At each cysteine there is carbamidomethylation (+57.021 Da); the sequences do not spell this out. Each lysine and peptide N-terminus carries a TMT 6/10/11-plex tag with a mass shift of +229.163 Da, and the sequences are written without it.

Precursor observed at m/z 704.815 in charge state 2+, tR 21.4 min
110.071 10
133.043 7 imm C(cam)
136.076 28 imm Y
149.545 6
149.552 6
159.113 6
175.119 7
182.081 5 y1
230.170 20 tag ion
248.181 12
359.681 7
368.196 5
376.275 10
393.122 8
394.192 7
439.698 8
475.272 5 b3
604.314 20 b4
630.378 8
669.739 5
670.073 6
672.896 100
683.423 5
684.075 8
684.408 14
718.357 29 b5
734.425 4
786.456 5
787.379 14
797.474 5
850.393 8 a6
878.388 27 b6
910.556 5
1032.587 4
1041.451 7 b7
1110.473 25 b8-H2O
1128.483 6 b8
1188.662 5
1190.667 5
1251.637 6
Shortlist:
1) ASSENCYSVY	confident, 99%
Calculated mass: 1407.6179 Da
Cleavages seen: 7 of 9
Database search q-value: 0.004
Protein match: A-kinase anchor protein 4 (AKAP4, Q5JQC9)
Position in protein: 150-159
Measured neutral mass: 1407.615 Da
Peptide ends: one end was not made by the enzyme
Order not fixed by the main ion series: A1-S3

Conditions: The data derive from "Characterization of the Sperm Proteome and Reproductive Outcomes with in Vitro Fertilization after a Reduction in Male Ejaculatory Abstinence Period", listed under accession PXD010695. The biological material was derived from Homo sapiens. Conditions of this sample: material: sperm from semen; clinical group: normal. Proteolysis: trypsin. The peptide ions were fragmented by HCD; the mass spectrometer was Orbitrap Fusion.